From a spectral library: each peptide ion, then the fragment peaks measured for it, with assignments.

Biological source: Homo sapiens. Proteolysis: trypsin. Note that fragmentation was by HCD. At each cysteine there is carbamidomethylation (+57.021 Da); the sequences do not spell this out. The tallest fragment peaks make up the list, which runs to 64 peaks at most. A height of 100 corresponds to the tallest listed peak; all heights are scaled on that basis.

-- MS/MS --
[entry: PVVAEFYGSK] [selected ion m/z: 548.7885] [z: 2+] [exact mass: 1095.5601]
mz;rel. int. [%];label
204.136;13;
286.156;31;
291.167;15;y3
302.509;66;
328.795;11;
454.230;19;y4
541.983;12;
563.606;12;
601.302;19;y5
690.385;11;
730.342;19;y6
801.376;45;y7
900.446;100;y8
999.513;21;y9
Reliability: very high

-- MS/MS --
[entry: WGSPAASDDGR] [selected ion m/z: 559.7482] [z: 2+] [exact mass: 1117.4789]
mz;rel. int. [%];label
232.143;29;y2
238.121;17;
244.108;15;b2
263.148;15;
302.512;26;
394.682;52;y8++
549.221;24;y5
620.261;58;y6
691.308;35;y7
788.356;100;y8
813.919;20;
932.406;57;y10
Reliability: very high

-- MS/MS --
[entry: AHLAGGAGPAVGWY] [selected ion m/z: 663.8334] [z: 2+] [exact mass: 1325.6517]
mz;rel. int. [%];label
209.104;34;b2
216.114;33;internal-GW-CO
229.120;21;
244.108;91;internal-GW
258.142;22;
302.502;51;
322.186;30;b3
351.135;21;
364.717;18;
446.288;18;
548.356;100;
578.303;33;b7
635.331;60;b8
803.419;63;b10
902.483;42;b11
959.500;77;b12
991.551;26;
Reliability: very high